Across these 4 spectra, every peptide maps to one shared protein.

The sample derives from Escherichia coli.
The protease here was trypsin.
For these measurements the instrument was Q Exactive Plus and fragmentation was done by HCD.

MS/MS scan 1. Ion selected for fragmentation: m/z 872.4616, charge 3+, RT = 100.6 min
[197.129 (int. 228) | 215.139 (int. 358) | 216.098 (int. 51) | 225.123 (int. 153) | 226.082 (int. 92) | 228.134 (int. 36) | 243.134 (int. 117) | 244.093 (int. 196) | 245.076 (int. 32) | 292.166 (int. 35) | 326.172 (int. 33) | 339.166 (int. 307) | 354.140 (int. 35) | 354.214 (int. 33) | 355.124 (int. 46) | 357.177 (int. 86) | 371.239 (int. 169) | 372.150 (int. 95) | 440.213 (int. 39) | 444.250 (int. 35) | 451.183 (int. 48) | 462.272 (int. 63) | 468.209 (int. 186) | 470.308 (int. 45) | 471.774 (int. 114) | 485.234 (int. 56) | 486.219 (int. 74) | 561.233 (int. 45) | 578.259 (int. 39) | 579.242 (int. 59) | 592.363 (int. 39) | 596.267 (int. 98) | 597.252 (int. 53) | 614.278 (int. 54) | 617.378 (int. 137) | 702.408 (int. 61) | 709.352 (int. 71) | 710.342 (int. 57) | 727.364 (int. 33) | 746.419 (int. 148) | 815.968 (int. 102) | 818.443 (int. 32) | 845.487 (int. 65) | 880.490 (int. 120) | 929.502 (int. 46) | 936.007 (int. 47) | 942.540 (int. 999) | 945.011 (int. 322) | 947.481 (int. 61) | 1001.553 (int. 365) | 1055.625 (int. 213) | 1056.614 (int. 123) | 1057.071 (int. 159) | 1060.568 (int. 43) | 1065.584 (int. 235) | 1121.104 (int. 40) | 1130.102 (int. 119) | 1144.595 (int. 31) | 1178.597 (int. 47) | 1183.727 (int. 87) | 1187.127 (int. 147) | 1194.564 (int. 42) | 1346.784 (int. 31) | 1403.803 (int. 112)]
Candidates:
1. ELNEQLEENLGYKLPVEFVPVR (prob. 99%)
Interpreted peaks: 371.24: y3 | 470.31: y4 | 617.38: y5 | 746.42: y6 | 845.49: y7 | 942.54: y8 | 471.77: y8++ | 1055.63: y9 | 1183.73: y10 | 592.36: y10++ | 1346.78: y11 | 1403.80: y12 | 702.41: y12++ | 815.97: y14++ | 880.49: y15++ | 945.01: y16++ | 1001.55: y17++ | 1065.58: y18++ | 1130.10: y19++ | 1187.13: y20++ | 243.13: b2 | 357.18: b3 | 486.22: b4 | 614.28: b5 | 727.36: b6 | 354.21: y3-NH3 | 936.01: y16-H2O++ | 1057.07: y18-NH3++ | 1121.10: y19-H2O++ | 225.12: b2-H2O | 339.17: b3-H2O | 468.21: b4-H2O | 596.27: b5-H2O | 597.25: b5-NH3 | 709.35: b6-H2O | 710.34: b6-NH3 | 1194.56: b10-H2O | 215.14: a2 | 197.13: PV internal | 216.10: NE-CO internal | 226.08: NE-H2O internal | 228.13: LN internal | 244.09: NE internal | 292.17: YK internal | 326.17: PVE internal | 354.14: NEQ-H2O internal | 372.15: NEQ internal | 462.27: LGYK internal | 485.23: LNEQ internal

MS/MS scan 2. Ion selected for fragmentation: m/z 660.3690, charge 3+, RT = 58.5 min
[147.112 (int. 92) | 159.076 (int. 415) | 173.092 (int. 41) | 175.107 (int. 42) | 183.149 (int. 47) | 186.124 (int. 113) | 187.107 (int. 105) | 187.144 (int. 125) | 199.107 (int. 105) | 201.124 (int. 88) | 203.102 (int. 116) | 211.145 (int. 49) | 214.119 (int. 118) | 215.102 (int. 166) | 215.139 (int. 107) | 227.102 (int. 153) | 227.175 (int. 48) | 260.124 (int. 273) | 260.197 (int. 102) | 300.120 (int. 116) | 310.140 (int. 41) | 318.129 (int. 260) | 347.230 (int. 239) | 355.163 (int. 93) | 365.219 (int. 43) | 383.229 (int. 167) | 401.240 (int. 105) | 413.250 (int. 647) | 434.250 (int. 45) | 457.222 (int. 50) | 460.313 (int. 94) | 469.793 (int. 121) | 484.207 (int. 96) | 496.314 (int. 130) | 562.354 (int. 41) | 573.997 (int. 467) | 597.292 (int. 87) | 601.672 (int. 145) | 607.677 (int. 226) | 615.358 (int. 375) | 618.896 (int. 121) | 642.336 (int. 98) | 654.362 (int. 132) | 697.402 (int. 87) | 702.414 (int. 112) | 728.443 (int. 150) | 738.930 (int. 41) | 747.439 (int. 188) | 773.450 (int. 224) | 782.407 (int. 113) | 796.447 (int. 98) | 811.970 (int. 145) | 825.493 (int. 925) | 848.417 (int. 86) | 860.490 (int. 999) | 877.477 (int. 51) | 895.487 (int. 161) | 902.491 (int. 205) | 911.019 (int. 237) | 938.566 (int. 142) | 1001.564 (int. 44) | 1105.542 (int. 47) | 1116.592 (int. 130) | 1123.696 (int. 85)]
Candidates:
1. SATPEQELGKLPLGSRPAK (prob. 99%)
Interpreted peaks: 147.11: y1 | 615.36: y6 | 728.44: y7 | 825.49: y8 | 413.25: y8++ | 938.57: y9 | 469.79: y9++ | 1123.70: y11 | 562.35: y11++ | 618.90: y12++ | 747.44: y14++ | 811.97: y15++ | 860.49: y16++ | 574.00: y16+++ | 911.02: y17++ | 607.68: y17+++ | 159.08: b2 | 260.12: b3 | 201.12: y2-NH3 | 738.93: y14-NH3++ | 902.49: y17-NH3++ | 654.36: precursor-H2O+++ | 173.09: AT internal | 183.15: LP-CO internal | 186.12: GK internal | 199.11: TP internal | 211.15: LP internal | 227.10: PE internal | 355.16: PEQ internal | 484.21: PEQE internal | 597.29: PEQEL internal
Probably co-isolated: TTDVEATVNQIK, charge 2, m/z 659.84; its peaks: 203.10: b2 | 260.20: y2 | 318.13: b3 | 702.41: y6 | 773.45: y7 | 1001.56: y9 | 1116.59: y10

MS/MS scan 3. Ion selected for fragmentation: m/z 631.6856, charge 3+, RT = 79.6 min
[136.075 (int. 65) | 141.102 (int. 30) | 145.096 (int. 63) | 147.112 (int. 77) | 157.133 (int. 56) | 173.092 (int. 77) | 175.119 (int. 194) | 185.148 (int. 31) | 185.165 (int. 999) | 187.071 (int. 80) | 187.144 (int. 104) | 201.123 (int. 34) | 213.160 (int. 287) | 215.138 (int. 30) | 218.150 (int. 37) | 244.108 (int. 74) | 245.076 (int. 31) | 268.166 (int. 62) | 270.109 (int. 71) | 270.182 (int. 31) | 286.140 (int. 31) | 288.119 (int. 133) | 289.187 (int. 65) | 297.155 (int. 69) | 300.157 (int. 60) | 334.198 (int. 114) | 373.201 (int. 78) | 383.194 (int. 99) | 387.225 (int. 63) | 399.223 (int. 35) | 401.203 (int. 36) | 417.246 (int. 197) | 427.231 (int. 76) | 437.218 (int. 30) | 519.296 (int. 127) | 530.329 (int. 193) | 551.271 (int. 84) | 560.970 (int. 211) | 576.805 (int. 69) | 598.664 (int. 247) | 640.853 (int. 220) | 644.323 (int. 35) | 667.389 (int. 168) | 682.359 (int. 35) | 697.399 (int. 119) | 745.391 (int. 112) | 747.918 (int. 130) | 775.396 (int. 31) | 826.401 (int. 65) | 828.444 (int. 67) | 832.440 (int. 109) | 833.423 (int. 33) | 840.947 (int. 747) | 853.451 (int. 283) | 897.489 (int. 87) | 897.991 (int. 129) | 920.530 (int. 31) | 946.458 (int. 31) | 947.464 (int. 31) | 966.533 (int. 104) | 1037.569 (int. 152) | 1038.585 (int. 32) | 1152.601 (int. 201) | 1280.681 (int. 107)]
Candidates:
1. VLGETIKDALGEHILER (prob. 99%)
Interpreted peaks: 175.12: y1 | 417.25: y3 | 530.33: y4 | 667.39: y5 | 334.20: y5++ | 853.45: y7 | 427.23: y7++ | 966.53: y8 | 1037.57: y9 | 519.30: y9++ | 1152.60: y10 | 576.81: y10++ | 640.85: y11++ | 697.40: y12++ | 747.92: y13++ | 840.95: y15++ | 560.97: y15+++ | 897.49: y16++ | 598.66: y16+++ | 213.16: b2 | 270.18: b3 | 399.22: b4 | 682.36: b13++ | 832.44: y15-NH3++ | 185.17: a2 | 187.07: GE internal | 187.14: TI-CO internal | 215.14: TI internal | 270.11: GET-H2O internal | 288.12: GET internal | 300.16: LGE internal | 401.20: LGET internal | 897.99: y16++ 13C

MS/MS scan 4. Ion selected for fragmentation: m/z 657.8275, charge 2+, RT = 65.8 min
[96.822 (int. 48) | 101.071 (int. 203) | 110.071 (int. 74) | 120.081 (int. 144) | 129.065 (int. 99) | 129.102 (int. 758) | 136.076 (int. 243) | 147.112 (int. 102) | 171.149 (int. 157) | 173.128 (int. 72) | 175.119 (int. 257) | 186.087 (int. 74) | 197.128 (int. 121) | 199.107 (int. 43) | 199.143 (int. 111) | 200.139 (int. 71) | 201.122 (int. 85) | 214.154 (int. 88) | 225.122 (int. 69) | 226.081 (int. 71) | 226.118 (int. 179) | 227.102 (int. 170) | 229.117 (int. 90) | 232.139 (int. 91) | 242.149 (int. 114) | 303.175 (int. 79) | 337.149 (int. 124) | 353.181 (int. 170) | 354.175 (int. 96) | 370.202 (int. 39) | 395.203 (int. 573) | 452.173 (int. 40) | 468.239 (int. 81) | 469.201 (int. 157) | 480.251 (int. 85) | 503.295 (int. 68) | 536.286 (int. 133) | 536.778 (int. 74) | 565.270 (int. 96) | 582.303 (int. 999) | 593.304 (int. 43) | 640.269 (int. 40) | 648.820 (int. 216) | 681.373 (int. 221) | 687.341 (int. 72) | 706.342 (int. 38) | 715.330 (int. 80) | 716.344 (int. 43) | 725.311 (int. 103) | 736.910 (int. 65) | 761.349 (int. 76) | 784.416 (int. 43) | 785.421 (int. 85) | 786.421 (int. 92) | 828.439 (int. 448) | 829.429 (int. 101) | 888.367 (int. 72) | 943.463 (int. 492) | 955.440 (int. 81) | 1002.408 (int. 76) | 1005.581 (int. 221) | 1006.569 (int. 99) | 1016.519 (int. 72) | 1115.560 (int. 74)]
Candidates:
1. ENKDFVPYFR (prob. 99%)
Interpreted peaks: 175.12: y1 | 582.30: y4 | 681.37: y5 | 828.44: y6 | 943.46: y7 | 536.29: y8++ | 593.30: y9++ | 565.27: y4-NH3 | 226.08: b2-H2O | 354.18: b3-H2O | 469.20: b4-H2O | 648.82: precursor-H2O++ | 120.08: imm F | 136.08: imm Y

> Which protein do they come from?
Phosphoenolpyruvate carboxylase (ppc, Q8X743).

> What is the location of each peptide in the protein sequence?
VLGETIKDALGEHILER (18-34), ELNEQLEENLGYKLPVEFVPVR (223-244), ENKDFVPYFR (674-683), SATPEQELGKLPLGSRPAK (684-702).

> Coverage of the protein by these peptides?
In residues: 68 of 883, or 8%.